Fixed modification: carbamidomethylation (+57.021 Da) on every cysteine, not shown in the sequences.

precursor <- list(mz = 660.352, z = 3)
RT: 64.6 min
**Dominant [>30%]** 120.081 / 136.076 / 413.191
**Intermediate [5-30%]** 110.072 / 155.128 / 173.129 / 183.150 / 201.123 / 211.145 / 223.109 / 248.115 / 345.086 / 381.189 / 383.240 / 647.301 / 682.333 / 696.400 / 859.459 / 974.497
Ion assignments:
H immonium	110.072
F immonium	120.081
Y immonium	136.076
y1	155.128
internal-PL-28	183.150
internal-PL	211.145
b2-18	248.115
b7-18^2	381.189
y3	383.240
b3	413.191
b6	682.333
y6	696.400
y8	974.497
First choice: QHFPATPLLDYALEVEK[Label:13C(6)15N(2)]
Estimated probability: 90%
Intensity explained: 78%; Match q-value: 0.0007; Protein match: ATP-citrate synthase (ACLY, P53396); Protein positions: 996-1012; Measured neutral mass: 1978.034 Da

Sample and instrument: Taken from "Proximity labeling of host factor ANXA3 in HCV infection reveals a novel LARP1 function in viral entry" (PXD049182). Sample conditions: organism: Homo sapiens; hepatitis C virus; strain: Huh7.5; material: cell lysate streptavidin pull-down; extract: biotinylated proteins, streptavidin enrichment, in-gel trypsin digest. Proteins were digested with trypsin. Tandem mass spectra were obtained on Q Exactive by means of HCD fragmentation.